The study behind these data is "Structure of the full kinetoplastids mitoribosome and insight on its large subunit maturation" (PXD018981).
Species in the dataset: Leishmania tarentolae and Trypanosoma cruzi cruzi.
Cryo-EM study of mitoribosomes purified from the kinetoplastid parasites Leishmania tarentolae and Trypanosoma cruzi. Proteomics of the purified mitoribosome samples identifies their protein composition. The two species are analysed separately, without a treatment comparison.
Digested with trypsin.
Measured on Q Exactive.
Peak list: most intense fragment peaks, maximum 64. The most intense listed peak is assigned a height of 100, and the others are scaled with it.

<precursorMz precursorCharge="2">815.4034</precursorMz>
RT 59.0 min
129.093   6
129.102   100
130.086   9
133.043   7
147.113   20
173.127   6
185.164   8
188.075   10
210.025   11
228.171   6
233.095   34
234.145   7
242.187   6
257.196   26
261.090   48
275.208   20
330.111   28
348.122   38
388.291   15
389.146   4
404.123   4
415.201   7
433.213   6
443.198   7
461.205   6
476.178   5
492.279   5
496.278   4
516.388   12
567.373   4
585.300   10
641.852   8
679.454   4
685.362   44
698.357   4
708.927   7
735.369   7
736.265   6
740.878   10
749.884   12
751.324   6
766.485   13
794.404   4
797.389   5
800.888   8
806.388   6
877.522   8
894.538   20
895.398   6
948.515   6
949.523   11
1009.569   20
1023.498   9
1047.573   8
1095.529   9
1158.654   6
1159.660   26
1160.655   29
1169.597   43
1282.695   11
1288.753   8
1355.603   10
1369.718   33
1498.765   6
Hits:
- MESLC[Carbamidomethyl]DQSYKLKK (confidence 99%)
Mods: carbamidomethylation on C5
Chemical formula: C69H116N18O23S2
Theoretical neutral mass: 1628.7902 Da
Precursor error: +1.2 ppm
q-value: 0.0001
Observed mass: 1628.792 Da
Fragment ions:
129.102,y1-H2O
130.086,y1-NH3
133.043,imm(C(cam))
147.113,y1
233.095,a2
242.187,internal KL
257.196,y2-H2O
261.090,b2
275.208,y2
330.111,b3-H2O
348.122,b3
388.291,y3
404.123,internal C[Carbamidomethyl]DQ
433.213,a4
443.198,b4-H2O
461.205,b4
476.178,internal SLC[Carbamidomethyl]D
492.279,internal SYKL
496.278,y8-H2O++
516.388,y4
585.300,y9++
641.852,y10++
679.454,y5
685.362,y11++
736.265,b6
740.878,y12-H2O++
749.884,y12++
766.485,y6
806.388,parent-H2O++
877.522,y7-NH3
894.538,y7
1009.569,y8
1169.597,y9
1282.695,y10
1355.603,b11
1369.718,y11
1498.765,y12